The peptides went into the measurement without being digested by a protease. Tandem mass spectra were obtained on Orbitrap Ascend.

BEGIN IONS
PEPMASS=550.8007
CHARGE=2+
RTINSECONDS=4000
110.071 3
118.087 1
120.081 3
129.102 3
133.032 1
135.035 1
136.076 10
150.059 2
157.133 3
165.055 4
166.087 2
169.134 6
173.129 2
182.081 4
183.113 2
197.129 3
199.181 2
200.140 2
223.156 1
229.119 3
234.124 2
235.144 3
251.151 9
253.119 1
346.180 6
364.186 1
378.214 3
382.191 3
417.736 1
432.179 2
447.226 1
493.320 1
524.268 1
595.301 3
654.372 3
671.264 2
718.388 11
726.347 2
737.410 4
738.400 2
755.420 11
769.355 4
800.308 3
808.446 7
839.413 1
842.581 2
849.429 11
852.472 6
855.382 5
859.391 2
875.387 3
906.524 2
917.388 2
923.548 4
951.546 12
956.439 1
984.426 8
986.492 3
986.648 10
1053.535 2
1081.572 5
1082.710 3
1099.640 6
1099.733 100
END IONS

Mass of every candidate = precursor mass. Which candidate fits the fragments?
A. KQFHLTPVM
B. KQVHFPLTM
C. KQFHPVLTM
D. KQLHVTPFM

Final answer: A, KQFHLTPVM.

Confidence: high, 99%
Annotated peaks: 150.059 is y1 +M | 346.180 is y3 +PV | 447.226 is y4 +T | 654.372 is b5 | 755.420 is b6 +T | 378.214 is b6²⁺ | 852.472 is b7 +P | 951.546 is b8 +V | 737.410 is b6-H2O | 738.400 is b6-NH3 | 417.736 is b7-H2O²⁺ | 923.548 is a8 | 110.071 is imm H | 120.081 is imm F
Likely interfering peptide: ALMAHAMEEV/2 at m/z 551.26, with 118.087 is y1 | 524.268 is b5 | 595.301 is b6 | 726.347 is b7 | 855.382 is b8 | 917.388 is y8 | 984.426 is b9